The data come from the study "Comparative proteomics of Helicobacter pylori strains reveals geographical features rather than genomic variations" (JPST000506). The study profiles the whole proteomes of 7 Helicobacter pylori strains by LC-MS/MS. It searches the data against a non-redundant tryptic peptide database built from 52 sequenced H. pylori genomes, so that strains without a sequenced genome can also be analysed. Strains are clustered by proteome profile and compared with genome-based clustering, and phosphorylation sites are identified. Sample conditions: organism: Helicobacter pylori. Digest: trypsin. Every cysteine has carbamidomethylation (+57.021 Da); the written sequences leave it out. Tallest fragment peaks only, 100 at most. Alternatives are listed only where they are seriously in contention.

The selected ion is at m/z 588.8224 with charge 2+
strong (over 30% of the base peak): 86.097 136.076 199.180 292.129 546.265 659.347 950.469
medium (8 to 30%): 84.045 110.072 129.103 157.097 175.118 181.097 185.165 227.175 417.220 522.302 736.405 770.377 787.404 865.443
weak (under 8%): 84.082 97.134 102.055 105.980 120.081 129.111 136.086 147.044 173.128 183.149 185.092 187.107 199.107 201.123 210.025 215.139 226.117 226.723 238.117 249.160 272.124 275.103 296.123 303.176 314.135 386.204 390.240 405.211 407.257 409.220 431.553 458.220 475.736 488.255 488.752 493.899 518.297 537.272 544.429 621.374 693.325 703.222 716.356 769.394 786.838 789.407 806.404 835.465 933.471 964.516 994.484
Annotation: 175.118 y1, 303.176 y2, 417.220 y3, 546.265 y4, 659.347 y5, 787.404 y6, 950.469 y7, 475.736 y7^2, 227.175 b2, 390.240 b3, 518.297 b4, 769.394 y6-H2O, 770.377 y6-NH3, 199.180 a2, 292.129 int(YQ), 405.211 int(IYQ), 84.045 imm. E-H2O, 86.097 imm. L/I, 102.055 imm. E, 136.076 imm. Y
Possible sequences: {"LIYQLENQR": "99%"}
Theoretical neutral mass: 1175.6299 Da
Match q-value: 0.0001
From protein: Anthranilate synthase component 1 (trpE, O25869)
Location: 422-430
Taxon: Helicobacter pylori
Stretches of unproven order: none
Another precursor seems to contribute: SPEEDVIAYR, charge 2, m/z 589.79; its peaks: 185.092 b2, 314.135 b3, 409.220 y3, 522.302 y4, 621.374 y5, 865.443 y7, 994.484 y8